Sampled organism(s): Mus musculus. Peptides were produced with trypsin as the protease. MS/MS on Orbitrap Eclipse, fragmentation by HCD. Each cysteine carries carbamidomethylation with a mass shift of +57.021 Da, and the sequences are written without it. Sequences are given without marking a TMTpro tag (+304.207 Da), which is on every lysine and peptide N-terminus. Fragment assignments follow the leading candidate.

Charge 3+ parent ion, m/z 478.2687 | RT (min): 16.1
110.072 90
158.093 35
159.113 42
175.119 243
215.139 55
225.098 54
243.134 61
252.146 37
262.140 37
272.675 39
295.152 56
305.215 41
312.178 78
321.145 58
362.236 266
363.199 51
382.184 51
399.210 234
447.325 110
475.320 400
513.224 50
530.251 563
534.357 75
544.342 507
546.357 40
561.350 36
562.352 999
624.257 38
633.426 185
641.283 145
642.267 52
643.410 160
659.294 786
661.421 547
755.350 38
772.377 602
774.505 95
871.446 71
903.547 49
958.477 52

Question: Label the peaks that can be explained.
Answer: 175.12 is y(1) +R, 312.18 is y(2) +H, 399.21 is y(3) +S, 530.25 is y(4) +M, 659.29 is y(5) +E, 772.38 is y(6) +L, 871.45 is y(7) +V, 958.48 is y(8) +S, 362.24 is b(1) +G, 475.32 is b(2) +I, 562.35 is b(3) +S, 661.42 is b(4) +V, 774.51 is b(5) +L, 903.55 is b(6) +E, 158.09 is y(1)-NH3, 295.15 is y(2)-NH3, 382.18 is y(3)-NH3, 513.22 is y(4)-NH3, 641.28 is y(5)-H2O, 642.27 is y(5)-NH3, 321.15 is y(5)-H2O(2+), 755.35 is y(6)-NH3, 544.34 is b(3)-H2O, 643.41 is b(4)-H2O, 447.33 is a(2), 534.36 is a(3), 633.43 is a(4), 215.14 is int LE-CO, 225.10 is int SH, 243.13 is int LE, 110.07 is immonium H, 305.22 is intact tag

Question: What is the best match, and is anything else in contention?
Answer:
- GISVLEMSHR, probability 99%